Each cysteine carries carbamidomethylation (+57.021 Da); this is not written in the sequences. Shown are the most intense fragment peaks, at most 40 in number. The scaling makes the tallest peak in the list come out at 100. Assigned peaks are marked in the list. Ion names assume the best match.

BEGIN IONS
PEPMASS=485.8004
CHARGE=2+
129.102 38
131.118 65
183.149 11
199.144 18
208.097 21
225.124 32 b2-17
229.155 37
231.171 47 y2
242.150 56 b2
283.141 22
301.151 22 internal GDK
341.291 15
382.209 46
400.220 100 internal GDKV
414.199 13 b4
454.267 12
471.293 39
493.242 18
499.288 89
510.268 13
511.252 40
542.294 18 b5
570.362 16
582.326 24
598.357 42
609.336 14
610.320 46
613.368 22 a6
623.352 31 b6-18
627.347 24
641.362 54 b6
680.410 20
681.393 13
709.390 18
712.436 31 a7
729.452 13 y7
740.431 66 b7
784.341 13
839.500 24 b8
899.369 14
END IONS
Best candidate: LQGDKVVVL, firm, 99%
Chemical formula: C44H79N11O13; Calculated mass: 969.5859 Da; Mass error: +0.4 ppm; Matched intensity: 42%; Cleavages seen: 6 of 8; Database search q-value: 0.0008; Protein match: Large ribosomal subunit protein uL13 (rpl-13A, Q27389); Neutral mass: 969.586 Da; Order taken from the database: L1-Q2, G3-D4

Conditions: Origin (species): Caenorhabditis elegans. Conditions of this sample: strain: syp-4::ha(ie29); gfp::cosa-1(meIs8); genotype: HA-tagged SYP-4, GFP-tagged COSA-1; material: meiotic nuclei from germline; time: young adult (48 hours after L1); medium: peptone-enriched nematode growth medium with E. coli OP50; treatment: bait: anti-HA antibody (SYP-4::HA); extract: anti-HA immunoprecipitation, in-gel digestion. Cleavage enzyme: chymotrypsin.